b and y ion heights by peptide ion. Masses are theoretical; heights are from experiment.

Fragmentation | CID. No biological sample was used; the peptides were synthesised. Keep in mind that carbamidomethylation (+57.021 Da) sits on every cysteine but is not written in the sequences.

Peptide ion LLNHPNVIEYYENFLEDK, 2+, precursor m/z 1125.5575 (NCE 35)
Mz 341.218 Int 2 <b3>
Mz 391.182 Int 3 <y3>
Mz 478.277 Int 21 <b4>
Mz 504.266 Int 7 <y4>
Mz 515.788 Int 1 <b9^2>
Mz 575.330 Int 1 <b5>
Mz 597.319 Int 1 <b10^2>
Mz 651.335 Int 11 <y5>
Mz 675.298 Int 4 <y10^2>
Mz 689.373 Int 6 <b6>
Mz 743.372 Int 3 <b12^2>
Mz 765.378 Int 17 <y6>
Mz 788.441 Int 17 <b7>
Mz 800.394 Int 3 <b13^2>
Mz 838.396 Int 1 <y13^2>
Mz 886.923 Int 4 <y14^2>
Mz 894.420 Int 13 <y7>
Mz 901.525 Int 24 <b8>
Mz 930.470 Int 5 <b15^2>
Mz 994.991 Int 7 <b16^2>
Mz 1030.568 Int 37 <b9>
Mz 1057.484 Int 28 <y8>
Mz 1069.016 Int 8 <y17^2>
Mz 1193.631 Int 22 <b10>
Mz 1220.547 Int 29 <y9>
Mz 1349.590 Int 28 <y10>
Mz 1356.695 Int 13 <b11>
Mz 1462.674 Int 34 <y11>
Mz 1485.737 Int 21 <b12>
Mz 1561.742 Int 9 <y12>
Mz 1599.780 Int 13 <b13>
Mz 1675.785 Int 12 <y13>
Mz 1746.849 Int 13 <b14>
Mz 1772.838 Int 100 <y14>
Mz 1859.933 Int 16 <b15>
Mz 1988.975 Int 14 <b16>

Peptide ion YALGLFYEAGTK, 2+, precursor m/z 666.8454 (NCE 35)
Mz 235.108 Int 16 <b2>
Mz 248.160 Int 2 <y2>
Mz 305.182 Int 5 <y3>
Mz 334.666 Int 3 <y6^2>
Mz 348.192 Int 8 <b3>
Mz 376.219 Int 12 <y4>
Mz 405.213 Int 17 <b4>
Mz 408.200 Int 1 <y7^2>
Mz 464.742 Int 2 <y8^2>
Mz 493.253 Int 1 <y9^2>
Mz 505.262 Int 12 <y5>
Mz 518.297 Int 27 <b5>
Mz 549.795 Int 47 <y10^2>
Mz 665.366 Int 1 <b6>
Mz 668.325 Int 1 <y6>
Mz 815.393 Int 100 <y7>
Mz 828.429 Int 6 <b7>
Mz 928.477 Int 21 <y8>
Mz 957.472 Int 5 <b8>
Mz 985.499 Int 60 <y9>
Mz 1028.509 Int 4 <b9>
Mz 1085.530 Int 2 <b10>
Mz 1098.583 Int 37 <y10>
Mz 1169.620 Int 4 <y11>
Mz 1186.578 Int 2 <b11>

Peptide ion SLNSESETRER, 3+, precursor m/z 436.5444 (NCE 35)
Mz 175.119 Int 1 <y1>
Mz 201.123 Int 9 <b2>
Mz 281.159 Int 1 <y4^2>
Mz 304.162 Int 1 <y2>
Mz 315.166 Int 1 <b3>
Mz 345.680 Int 1 <y5^2>
Mz 389.196 Int 1 <y6^2>
Mz 402.198 Int 1 <b4>
Mz 453.717 Int 2 <y7^2>
Mz 460.263 Int 1 <y3>
Mz 497.233 Int 11 <y8^2>
Mz 502.736 Int 1 <b9^2>
Mz 531.241 Int 1 <b5>
Mz 554.255 Int 100 <y9^2>
Mz 561.310 Int 1 <y4>
Mz 567.257 Int 1 <b10^2>
Mz 610.797 Int 1 <y10^2>
Mz 618.273 Int 1 <b6>
Mz 747.316 Int 1 <b7>
Mz 777.385 Int 1 <y6>
Mz 848.363 Int 1 <b8>
Mz 1004.464 Int 1 <b9>

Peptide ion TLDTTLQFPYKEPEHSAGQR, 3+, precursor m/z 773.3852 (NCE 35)
Mz 303.178 Int 1 <y2>
Mz 328.167 Int 4 <y6^2>
Mz 330.166 Int 3 <b3>
Mz 360.199 Int 2 <y3>
Mz 431.214 Int 4 <b4>
Mz 431.236 Int 4 <y4>
Mz 441.215 Int 11 <y8^2>
Mz 505.736 Int 1 <y9^2>
Mz 518.268 Int 12 <y5>
Mz 532.261 Int 4 <b5>
Mz 569.784 Int 5 <y10^2>
Mz 645.345 Int 6 <b6>
Mz 651.315 Int 5 <y11^2>
Mz 655.327 Int 10 <y6>
Mz 699.842 Int 27 <y12^2>
Mz 719.367 Int 8 <b12^2>
Mz 784.370 Int 3 <y7>
Mz 832.414 Int 3 <b14^2>
Mz 837.405 Int 20 <y14^2>
Mz 881.422 Int 21 <y8>
Mz 893.947 Int 36 <y15^2>
Mz 900.944 Int 6 <b15^2>
Mz 920.472 Int 5 <b8>
Mz 944.460 Int 28 <b16^2>
Mz 944.471 Int 28 <y16^2>
Mz 994.995 Int 27 <y17^2>
Mz 1008.489 Int 2 <b18^2>
Mz 1010.465 Int 8 <y9>
Mz 1017.525 Int 3 <b9>
Mz 1052.508 Int 100 <y18^2>
Mz 1072.518 Int 3 <b19^2>
Mz 1109.050 Int 3 <y19^2>
Mz 1138.560 Int 3 <y10>
Mz 1180.589 Int 1 <b10>
Mz 1301.623 Int 2 <y11>
Mz 1308.683 Int 1 <b11>
Mz 1398.676 Int 2 <y12>
Mz 1437.726 Int 4 <b12>
Mz 1545.745 Int 1 <y13>
Mz 1663.821 Int 1 <b14>